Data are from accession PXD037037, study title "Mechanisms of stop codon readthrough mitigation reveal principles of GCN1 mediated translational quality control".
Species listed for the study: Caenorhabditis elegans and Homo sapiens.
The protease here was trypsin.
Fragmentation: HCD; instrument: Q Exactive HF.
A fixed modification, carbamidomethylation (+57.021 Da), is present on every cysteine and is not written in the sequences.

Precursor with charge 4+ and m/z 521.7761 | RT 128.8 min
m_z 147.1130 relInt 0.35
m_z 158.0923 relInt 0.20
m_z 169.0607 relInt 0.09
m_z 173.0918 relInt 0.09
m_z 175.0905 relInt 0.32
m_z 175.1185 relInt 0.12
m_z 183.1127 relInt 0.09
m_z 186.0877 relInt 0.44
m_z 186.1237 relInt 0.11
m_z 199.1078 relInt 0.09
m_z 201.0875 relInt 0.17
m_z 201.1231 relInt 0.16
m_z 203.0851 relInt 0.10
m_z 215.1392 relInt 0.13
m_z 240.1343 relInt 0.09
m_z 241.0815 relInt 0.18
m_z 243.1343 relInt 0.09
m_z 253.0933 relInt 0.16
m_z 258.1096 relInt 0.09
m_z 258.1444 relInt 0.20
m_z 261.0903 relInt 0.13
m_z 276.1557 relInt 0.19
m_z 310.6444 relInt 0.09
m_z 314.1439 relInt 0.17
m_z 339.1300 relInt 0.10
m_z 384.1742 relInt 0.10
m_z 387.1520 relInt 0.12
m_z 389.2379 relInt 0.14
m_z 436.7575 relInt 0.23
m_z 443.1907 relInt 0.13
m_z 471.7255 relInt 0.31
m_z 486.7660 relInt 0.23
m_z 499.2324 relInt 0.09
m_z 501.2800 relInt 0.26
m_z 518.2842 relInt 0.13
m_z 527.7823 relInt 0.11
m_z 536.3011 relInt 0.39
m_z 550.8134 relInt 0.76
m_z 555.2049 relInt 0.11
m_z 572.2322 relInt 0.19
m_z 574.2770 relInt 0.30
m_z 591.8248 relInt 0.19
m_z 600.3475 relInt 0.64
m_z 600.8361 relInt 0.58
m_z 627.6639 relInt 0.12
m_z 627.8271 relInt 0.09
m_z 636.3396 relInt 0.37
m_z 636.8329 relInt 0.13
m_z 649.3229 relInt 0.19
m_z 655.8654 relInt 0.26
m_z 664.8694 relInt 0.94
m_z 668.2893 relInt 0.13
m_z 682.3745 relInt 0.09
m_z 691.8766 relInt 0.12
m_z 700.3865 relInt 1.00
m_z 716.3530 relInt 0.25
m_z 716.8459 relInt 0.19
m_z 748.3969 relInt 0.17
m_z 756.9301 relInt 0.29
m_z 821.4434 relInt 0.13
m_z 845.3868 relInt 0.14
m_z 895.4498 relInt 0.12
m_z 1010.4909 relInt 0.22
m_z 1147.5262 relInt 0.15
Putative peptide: NAQEELAEVVEGLRRENK [very high, 99%]
Mods: none
Molecular formula: C86H146N28O32
Precursor error: +4.6 ppm
Matched intensity: 51%
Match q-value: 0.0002
Protein match: Myosin-4 (unc-54, P02566)
Taxon: Caenorhabditis elegans
Measured neutral mass: 2083.075 Da
Peak annotations:
700.3865,y12^2
664.8694,y11^2
550.8134,y9^2
600.3475,y10^2
186.0877,b2
147.1130,y1
756.9301,y13^2
655.8654,y11-H2O^2
501.2800,y8^2
436.7575,y7^2
158.0923,a2
572.2322,b5
314.1439,b3
201.0875,int. AE
821.4434,y14^2
443.1907,b4
215.1392,int. EL-CO
668.2893,b6-NH3
691.8766,y12-NH3^2
387.1520,int. QEE
555.2049,b5-NH3
243.1343,int. EL
169.0607,b2-NH3
258.1096,int. QE
173.0918,int. AE-CO